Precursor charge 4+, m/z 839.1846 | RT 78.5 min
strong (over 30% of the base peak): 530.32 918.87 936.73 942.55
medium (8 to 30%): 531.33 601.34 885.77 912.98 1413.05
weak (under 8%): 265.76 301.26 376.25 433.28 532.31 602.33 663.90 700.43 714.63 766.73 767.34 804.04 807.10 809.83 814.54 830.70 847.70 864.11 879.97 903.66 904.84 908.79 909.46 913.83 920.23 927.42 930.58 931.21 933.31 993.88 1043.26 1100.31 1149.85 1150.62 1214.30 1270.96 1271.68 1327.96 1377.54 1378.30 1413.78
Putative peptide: NHK[TMT6plex]EEMSQLTGQNSGDVNVEINVAPGK[TMT6plex] (high)
Modified residues: a TMT 6/10/11-plex tag on K3 and a TMT 6/10/11-plex tag on K27
Formula: C135[13C]8H235N39[15N]2O49S
Calculated monoisotopic mass: 3352.7087 Da
Precursor error: +0.2 ppm
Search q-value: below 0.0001
Precursor neutral mass: 3352.709 Da
Residues the ladder does not order: N1-L9, T10-Q12, N13-V17, N18-V19, P25-K27
Ion assignments: [(265.76, "y3^2"), (530.32, "y3"), (531.33, "y3+i"), (601.34, "y4"), (602.33, "y4+i"), (663.90, "b9^2"), (766.73, "b19^3"), (807.10, "b12^2"), (809.83, "b20^3"), (885.77, "b22^3"), (909.46, "y7-H2O"), (918.87, "b23^3"), (942.55, "b24^3"), (1043.26, "b17^2"), (1149.85, "b19^2"), (1214.30, "b20^2"), (1270.96, "b21^2"), (1413.05, "b24^2")]

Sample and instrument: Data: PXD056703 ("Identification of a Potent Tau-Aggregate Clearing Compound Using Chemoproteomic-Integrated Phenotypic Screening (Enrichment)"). The sample was obtained from Homo sapiens. Conditions of this sample: strain: SH-SY5Y; material: cell lysate; extract: streptavidin enrichment of probe-labelled proteins. Digestion protease: trypsin. Acquisition details: instrument Orbitrap Fusion Lumos, fragmentation CID. Fragment m/z values are accurate only to about 0.5.